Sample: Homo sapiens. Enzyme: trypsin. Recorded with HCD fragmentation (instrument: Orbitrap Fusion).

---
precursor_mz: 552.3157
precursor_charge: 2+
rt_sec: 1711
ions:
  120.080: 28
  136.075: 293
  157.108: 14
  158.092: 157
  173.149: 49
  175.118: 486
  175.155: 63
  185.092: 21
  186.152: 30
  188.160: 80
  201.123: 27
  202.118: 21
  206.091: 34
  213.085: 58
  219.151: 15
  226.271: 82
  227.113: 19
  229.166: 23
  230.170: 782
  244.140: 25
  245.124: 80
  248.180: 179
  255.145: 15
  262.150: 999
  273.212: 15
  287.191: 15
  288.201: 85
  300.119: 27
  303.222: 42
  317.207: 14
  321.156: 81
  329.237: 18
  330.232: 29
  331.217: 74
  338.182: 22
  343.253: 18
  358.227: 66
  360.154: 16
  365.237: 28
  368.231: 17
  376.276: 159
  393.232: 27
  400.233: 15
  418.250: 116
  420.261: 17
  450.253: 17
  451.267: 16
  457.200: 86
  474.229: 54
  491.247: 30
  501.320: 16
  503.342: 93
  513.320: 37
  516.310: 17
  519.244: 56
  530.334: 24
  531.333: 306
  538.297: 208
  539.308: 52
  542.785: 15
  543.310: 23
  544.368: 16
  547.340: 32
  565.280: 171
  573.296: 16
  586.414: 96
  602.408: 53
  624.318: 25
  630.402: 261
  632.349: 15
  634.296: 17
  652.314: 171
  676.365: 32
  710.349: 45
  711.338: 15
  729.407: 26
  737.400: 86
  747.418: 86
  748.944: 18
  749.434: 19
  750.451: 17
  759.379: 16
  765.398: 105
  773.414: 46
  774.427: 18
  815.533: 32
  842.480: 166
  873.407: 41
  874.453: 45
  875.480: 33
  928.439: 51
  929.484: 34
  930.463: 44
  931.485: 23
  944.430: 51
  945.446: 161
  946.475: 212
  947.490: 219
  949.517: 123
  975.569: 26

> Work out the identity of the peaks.
175.12 = y1 +R, 262.15 = y2 +S, 474.23 = y4 +PD, 573.30 = y5 +V, 773.41 = y7 +SL, 331.22 = b1 +[TMT6plex]-T, 418.25 = b2 +S, 531.33 = b3 +L, 630.40 = b4 +V, 842.48 = b6 +PD, 157.11 = y1-H2O, 158.09 = y1-NH3, 244.14 = y2-H2O, 245.12 = y2-NH3, 360.15 = y3-NH3, 457.20 = y4-NH3, 513.32 = b3-H2O, 303.22 = a1, 503.34 = a3, 602.41 = a4, 543.31 = p-H2O++, 300.12 = PDS internal, 230.17 = cleaved tag

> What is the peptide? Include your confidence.
[TMT6plex]-TSLVPDSR
Confidence in the match: 0.98

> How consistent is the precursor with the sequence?
Compared with the calculated m/z (552.3165), the error amounts to -1.5 ppm.

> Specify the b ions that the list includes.
b1, b2, b3, b4 and b6.